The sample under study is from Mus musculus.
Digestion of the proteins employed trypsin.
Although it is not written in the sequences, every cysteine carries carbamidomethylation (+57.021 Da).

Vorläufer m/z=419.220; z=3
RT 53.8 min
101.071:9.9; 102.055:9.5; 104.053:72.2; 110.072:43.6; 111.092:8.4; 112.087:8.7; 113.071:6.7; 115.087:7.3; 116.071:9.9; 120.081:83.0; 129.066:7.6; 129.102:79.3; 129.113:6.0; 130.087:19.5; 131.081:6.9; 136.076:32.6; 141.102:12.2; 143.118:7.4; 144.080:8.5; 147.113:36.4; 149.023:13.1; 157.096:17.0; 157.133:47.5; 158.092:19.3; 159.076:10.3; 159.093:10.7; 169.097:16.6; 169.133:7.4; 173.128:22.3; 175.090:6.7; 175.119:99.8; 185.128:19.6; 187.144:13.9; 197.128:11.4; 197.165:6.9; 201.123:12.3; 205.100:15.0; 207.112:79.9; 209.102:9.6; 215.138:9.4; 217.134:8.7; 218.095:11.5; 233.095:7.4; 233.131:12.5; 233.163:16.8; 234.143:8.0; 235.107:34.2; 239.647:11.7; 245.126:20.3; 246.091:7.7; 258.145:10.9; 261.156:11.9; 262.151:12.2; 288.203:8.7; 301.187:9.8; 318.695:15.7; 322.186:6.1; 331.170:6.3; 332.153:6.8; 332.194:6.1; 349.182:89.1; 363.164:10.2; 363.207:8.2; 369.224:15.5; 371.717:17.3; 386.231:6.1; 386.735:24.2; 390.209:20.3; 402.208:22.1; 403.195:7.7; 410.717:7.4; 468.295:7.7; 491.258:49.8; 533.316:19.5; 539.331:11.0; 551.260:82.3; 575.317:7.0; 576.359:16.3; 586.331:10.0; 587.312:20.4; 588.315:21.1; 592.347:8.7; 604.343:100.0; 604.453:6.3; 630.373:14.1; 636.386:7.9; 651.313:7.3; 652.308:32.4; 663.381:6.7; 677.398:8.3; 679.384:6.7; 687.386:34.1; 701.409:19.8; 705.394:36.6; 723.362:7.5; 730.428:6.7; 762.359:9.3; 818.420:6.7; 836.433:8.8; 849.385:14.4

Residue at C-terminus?
It is arginine (R).

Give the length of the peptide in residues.
Number of residues: 12.

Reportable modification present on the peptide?
No, nothing to report.

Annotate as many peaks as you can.
175.12 y1 +R
262.15 y2 +S
349.18 y3 +S
551.26 y5 +MA
652.31 y6 +T
604.34 b6
705.39 b7 +T
836.43 b8 +M
158.09 y1-NH3
245.13 y2-NH3
331.17 y3-H2O
332.15 y3-NH3
402.21 y4-H2O
403.20 y4-NH3
762.36 y8-H2O
849.39 y9-H2O
586.33 b6-H2O
687.39 b7-H2O
818.42 b8-H2O
677.40 a7
101.07 internal GA-CO
129.07 internal GA
131.08 internal AS-CO
159.08 internal AS
205.10 internal TM-CO
207.11 internal FS-CO
233.10 internal TM
235.11 internal FS
363.16 internal FSGA
104.05 imm M
112.09 imm R-NH3
120.08 imm F
129.11 imm R

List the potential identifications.
KLFSGATMASSR
Reliability: firm, 99%
Not ruled out: none close

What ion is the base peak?
The ion b6 gives the peak at m/z 604.343; it corresponds to the first 6 residues (KLFSGA), charge 1+.

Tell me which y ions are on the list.
y1, y2, y3, y5 and y6.

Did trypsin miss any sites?
The count is 1, after K1.